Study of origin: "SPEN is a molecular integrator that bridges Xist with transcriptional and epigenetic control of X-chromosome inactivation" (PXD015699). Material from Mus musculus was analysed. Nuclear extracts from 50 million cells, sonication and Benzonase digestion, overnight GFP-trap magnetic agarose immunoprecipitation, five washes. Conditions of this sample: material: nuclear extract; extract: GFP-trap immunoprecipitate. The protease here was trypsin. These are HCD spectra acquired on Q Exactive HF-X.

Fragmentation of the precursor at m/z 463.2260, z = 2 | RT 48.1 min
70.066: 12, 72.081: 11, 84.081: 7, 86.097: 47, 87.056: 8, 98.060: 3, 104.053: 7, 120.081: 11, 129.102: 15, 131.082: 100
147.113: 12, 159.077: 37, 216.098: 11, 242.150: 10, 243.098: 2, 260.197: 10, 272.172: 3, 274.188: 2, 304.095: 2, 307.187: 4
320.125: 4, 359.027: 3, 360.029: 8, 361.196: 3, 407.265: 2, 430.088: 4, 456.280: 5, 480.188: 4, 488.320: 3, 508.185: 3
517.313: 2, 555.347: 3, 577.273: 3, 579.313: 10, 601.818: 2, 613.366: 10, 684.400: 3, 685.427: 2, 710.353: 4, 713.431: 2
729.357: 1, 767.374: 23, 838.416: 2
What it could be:
1. SAGMDGFLK, probability 0.99
Modifications: none | Precursor mass error: -0.1 ppm | Explained intensity: 73% | Taxon: Mus musculus | Neutral mass: 924.437 Da | Order taken from the database: D5-G6
Peak assignments: 147.113 = y1; 260.197 = y2; 407.265 = y3; 579.313 = y5; 710.353 = y6; 767.374 = y7; 838.416 = y8; 159.077 = b2; 216.098 = b3; 129.102 = y1-H2O; 131.082 = a2; 304.095 = int GMD; 320.125 = int DGF; 84.081 = Imm-K-NH3; 86.097 = Imm-L/I; 104.053 = Imm-M; 120.081 = Imm-F